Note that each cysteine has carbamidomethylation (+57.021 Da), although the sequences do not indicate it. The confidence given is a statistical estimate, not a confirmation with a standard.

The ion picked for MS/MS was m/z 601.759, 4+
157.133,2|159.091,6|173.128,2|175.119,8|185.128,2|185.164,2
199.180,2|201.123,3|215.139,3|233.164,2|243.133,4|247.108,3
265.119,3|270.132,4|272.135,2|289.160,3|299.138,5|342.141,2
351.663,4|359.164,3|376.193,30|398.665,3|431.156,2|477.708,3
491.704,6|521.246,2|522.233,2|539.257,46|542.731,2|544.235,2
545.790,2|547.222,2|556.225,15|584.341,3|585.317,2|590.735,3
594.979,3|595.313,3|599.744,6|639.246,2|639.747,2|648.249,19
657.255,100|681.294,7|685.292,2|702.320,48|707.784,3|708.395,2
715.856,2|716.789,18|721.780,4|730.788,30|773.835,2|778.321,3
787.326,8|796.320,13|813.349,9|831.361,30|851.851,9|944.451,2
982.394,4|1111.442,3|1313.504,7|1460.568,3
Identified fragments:
175.119: y1 +R
289.160: y2 +N
376.193: y3 +S
539.257: y4 +Y
270.132: y4^2
702.320: y5 +Y
351.663: y5^2
831.361: y6 +E
944.451: y7 +L
544.235: b4
681.294: b5 +H
796.320: b6 +D
398.665: b6^2
982.394: b7 +W
491.704: b7^2
1111.442: b8 +E
556.225: b8^2
599.744: b9^2 +S
1313.504: b10 +D
657.255: b10^2
1460.568: b11 +F
730.788: b11^2
787.326: b12^2 +L
851.851: b13^2 +E
272.135: y2-17
359.164: y3-17
521.246: y4-18
522.233: y4-17
685.292: y5-17
813.349: y6-18
547.222: b8-18^2
590.735: b9-18^2
648.249: b10-18^2
721.780: b11-18^2
215.139: int(LE-28)
243.133: int(LE)
431.156: int(DWE)
159.091: imm W
Peptide matches:
  EREEHDWESDFLEYYSNR - secure, 98%
Mods: none; Monoisotopic mass: 2403.0040 Da; Intensity explained: 85%; Cleavages seen: 14 of 17; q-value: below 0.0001; Taxon: Aquifex aeolicus; Residues the ladder does not order: E1-E4

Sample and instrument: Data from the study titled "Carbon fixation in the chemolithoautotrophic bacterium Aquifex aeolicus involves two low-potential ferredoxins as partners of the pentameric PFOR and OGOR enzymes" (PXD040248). The sample derives from Aquifex aeolicus. Sample conditions: strain: VF5; material: cells; medium: SME mineral medium with thiosulfate under H2/CO2; time: late exponential phase; extract: total protein extract (5% SDS), S-Trap digestion. The proteins had been digested by trypsin. Acquisition: HCD on Q Exactive.